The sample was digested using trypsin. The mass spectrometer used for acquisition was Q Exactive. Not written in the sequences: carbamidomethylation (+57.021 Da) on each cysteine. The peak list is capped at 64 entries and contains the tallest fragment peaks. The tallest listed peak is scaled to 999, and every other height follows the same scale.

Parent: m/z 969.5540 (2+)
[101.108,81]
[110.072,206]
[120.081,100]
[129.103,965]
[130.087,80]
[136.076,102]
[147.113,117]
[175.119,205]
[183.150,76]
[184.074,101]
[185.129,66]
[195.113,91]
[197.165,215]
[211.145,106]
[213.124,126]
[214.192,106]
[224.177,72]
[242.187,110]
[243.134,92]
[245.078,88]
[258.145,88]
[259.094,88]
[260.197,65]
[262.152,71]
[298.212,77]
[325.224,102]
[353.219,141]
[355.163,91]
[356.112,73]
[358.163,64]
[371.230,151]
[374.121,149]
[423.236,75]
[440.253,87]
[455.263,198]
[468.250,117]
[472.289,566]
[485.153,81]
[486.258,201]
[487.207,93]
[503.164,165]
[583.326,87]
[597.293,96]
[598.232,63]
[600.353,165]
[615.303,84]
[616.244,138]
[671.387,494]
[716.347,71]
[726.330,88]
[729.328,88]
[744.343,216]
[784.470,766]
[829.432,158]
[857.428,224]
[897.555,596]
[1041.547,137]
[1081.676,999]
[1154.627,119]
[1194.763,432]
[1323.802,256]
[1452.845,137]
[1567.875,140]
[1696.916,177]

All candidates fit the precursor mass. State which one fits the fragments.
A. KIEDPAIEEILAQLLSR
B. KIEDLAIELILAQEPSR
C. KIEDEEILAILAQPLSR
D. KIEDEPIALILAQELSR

Candidate C, KIEDEEILAILAQPLSR. Number of matched b and y ions: 8 for A, 8 for B, 21 for C and 10 for D.

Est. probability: 0.99
Fragment matches:
| m/z | ion |
|---|---|
| 101.108 | a1 |
| 175.119 | y1 |
| 183.150 | internal-PL-CO |
| 185.129 | internal-LA |
| 211.145 | internal-PL |
| 214.192 | a2 |
| 224.177 | b2-H2O |
| 242.187 | b2 |
| 243.134 | internal-IE |
| 245.078 | internal-ED |
| 259.094 | internal-EE |
| 262.152 | y2 |
| 298.212 | internal-ILA |
| 353.219 | b3-H2O |
| 356.112 | internal-EDE-H2O |
| 358.163 | internal-IED |
| 371.230 | b3 |
| 374.121 | internal-EDE |
| 455.263 | y4-NH3 |
| 468.250 | b4-H2O |
| 472.289 | y4 |
| 486.258 | b4 |
| 487.207 | internal-IEDE |
| 503.164 | internal-EDEE |
| 583.326 | y5-NH3 |
| 597.293 | b5-H2O |
| 600.353 | y5 |
| 615.303 | b5 |
| 671.387 | y6 |
| 716.347 | a6 |
| 726.330 | b6-H2O |
| 744.343 | b6 |
| 784.470 | y7 |
| 829.432 | a7 |
| 857.428 | b7 |
| 897.555 | y8 |
| 1041.547 | b9 |
| 1081.676 | y10 |
| 1154.627 | b10 |
| 1194.763 | y11 |
| 1323.802 | y12 |
| 1452.845 | y13 |
| 1567.875 | y14 |
| 1696.916 | y15 |